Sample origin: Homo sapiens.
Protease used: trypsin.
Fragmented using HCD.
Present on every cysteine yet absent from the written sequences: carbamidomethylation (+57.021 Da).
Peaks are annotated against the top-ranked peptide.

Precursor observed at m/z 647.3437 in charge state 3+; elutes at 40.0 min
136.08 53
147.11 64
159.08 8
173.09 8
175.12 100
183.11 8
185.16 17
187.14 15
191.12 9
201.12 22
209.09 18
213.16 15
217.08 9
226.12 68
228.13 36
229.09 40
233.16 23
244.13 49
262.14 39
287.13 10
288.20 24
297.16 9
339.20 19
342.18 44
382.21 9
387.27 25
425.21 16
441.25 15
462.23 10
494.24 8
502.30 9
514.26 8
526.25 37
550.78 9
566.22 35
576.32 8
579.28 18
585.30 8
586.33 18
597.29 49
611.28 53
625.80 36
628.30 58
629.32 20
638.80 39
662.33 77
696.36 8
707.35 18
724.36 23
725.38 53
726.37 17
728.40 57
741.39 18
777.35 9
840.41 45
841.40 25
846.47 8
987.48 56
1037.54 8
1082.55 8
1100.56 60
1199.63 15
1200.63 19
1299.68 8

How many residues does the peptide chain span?
Peptide length = 16 residues.

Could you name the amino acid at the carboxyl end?
K = lysine.

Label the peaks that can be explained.
mz,ion
136.08,imm(Y)
147.11,y1
173.09,internal AT
185.16,internal LV-28
213.16,internal LV
228.13,internal LN
229.09,internal NN
244.13,y2-18
262.14,y2
287.13,b2
342.18,internal LNN
382.21,b3-18
425.21,y3
441.25,internal NNLV
462.23,internal FDKA
494.24,y8^2
514.26,b4
526.25,y4
550.78,y9^2
579.28,y5-18
597.29,y5
611.28,b5-17
628.30,b5
724.36,b6-17
725.38,y6
741.39,b6
840.41,y7
987.48,y8
1082.55,y9-18
1100.56,y9
1199.63,y10
1200.63,y10 13C

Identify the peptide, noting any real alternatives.
[Carbamyl]-DKLNNLVLFDKATYDK
Est. probability: 0.99